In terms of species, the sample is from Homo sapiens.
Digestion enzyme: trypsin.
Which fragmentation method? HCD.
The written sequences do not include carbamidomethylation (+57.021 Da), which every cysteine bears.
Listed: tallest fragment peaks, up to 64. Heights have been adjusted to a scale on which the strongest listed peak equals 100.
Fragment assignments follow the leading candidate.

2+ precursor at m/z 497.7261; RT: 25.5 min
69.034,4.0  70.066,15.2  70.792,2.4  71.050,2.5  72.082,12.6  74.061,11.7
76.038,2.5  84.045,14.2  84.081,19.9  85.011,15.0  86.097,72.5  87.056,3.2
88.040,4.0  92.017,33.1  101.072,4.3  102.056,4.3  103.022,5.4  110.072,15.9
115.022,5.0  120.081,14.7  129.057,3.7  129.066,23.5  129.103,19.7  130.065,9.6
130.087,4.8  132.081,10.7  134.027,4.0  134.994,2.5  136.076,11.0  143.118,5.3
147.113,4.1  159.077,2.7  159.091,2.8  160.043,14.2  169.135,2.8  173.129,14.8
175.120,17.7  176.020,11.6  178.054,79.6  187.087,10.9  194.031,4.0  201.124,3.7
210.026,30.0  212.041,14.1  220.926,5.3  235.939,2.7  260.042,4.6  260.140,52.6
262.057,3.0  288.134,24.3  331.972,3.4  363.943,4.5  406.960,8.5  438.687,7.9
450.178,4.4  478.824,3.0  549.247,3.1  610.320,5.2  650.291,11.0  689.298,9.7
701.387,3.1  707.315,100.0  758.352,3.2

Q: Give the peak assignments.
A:
175.12 y1
450.18 y3
549.25 y4
650.29 y5
707.32 y6
288.13 b2
689.30 y6-H2O
438.69 y7-NH3^2
74.06 a1
260.14 a2
72.08 Imm-V
88.04 Imm-D
159.09 Imm-W

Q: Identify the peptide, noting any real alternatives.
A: TWGTVCDR
Confidence in the match: 0.99
Competing matches: n/a

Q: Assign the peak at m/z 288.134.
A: m/z 288.134 is identified as b2, representing the first 2 residues (TW), charge 1+.

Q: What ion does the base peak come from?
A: The ion y6 accounts for m/z 707.315: the last 6 residues (GTVCDR), charge 1+.

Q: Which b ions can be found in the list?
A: b2.